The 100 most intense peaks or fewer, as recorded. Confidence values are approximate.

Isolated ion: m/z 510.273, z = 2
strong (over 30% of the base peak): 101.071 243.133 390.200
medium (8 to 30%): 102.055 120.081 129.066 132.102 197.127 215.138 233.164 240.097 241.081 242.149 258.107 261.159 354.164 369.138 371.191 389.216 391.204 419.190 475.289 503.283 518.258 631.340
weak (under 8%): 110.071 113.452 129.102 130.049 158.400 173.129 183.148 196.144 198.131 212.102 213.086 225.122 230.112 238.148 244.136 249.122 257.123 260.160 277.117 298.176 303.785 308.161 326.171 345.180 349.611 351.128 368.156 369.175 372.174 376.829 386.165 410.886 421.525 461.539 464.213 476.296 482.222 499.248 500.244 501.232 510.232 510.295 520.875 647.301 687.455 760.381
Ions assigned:
ion	m/z
y1	132.102
y2	260.160
b2	243.133
b3	390.200
b4	503.283
b5	631.340
b6	760.381
y2-H2O	242.149
y3-H2O	371.191
y3-NH3	372.174
y4-H2O	499.248
b2-H2O	225.122
a2	215.138
a4	475.289
internal QE-CO	230.112
internal FI-CO	233.164
internal QE-H2O	240.097
internal EF-CO	249.122
internal QE	258.107
internal FI	261.159
internal EF	277.117
internal QEQ-H2O	368.156
internal QEQ	386.165
internal FIQ	389.216
internal EFIQ	518.258
immonium Q	101.071
immonium E	102.055
immonium F	120.081
b2 isotope	244.136
b3 isotope	391.204
a4 isotope	476.296
Top candidate: IEFIQEQL
ID confidence: 0.99
Modified residues: none | Formula: C47H74N10O15 | Calculated monoisotopic mass: 1018.5335 Da | Precursor neutral mass: 1018.531 Da | Peptide ends: one end was not made by the enzyme | Residues whose order the peaks leave open: I1-E2

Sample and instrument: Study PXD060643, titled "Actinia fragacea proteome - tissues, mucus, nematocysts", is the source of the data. Species of origin: Actinia fragacea. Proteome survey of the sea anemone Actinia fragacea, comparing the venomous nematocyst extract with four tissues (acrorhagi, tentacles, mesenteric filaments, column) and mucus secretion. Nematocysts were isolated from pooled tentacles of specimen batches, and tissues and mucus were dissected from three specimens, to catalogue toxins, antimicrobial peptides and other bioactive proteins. The sample: extract: SDT buffer protein extract, trypsin digest. The protease here was trypsin. Spectra were recorded on Q Exactive HF using HCD fragmentation.